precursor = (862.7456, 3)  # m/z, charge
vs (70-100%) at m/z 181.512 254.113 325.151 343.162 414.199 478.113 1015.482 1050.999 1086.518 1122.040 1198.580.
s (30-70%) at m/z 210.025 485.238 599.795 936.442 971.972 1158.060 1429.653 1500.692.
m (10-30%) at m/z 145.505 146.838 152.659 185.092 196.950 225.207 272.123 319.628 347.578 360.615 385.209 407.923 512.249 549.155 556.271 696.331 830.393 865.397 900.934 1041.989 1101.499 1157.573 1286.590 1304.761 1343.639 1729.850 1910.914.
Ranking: unknown

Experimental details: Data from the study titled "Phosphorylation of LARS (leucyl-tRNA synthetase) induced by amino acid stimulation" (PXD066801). Derived from Homo sapiens. The study asks which post-translational modifications leucyl-tRNA synthetase (LARS) acquires when cells are stimulated with amino acids, linked to its lysosomal, mTORC1-activating role. FLAG-tagged LARS expressed in HEK293T cells was affinity-purified after 24 h amino acid starvation or after 1 h amino acid restimulation, and the LARS gel band was analysed for phosphorylation. Sample details: strain: HEK293T; material: cells; genotype: overexpression of FLAG-tagged LARS; extract: anti-FLAG affinity purification, in-gel digest of LARS band. The protein sample was treated with trypsin for digestion. Which instrument? Orbitrap Eclipse.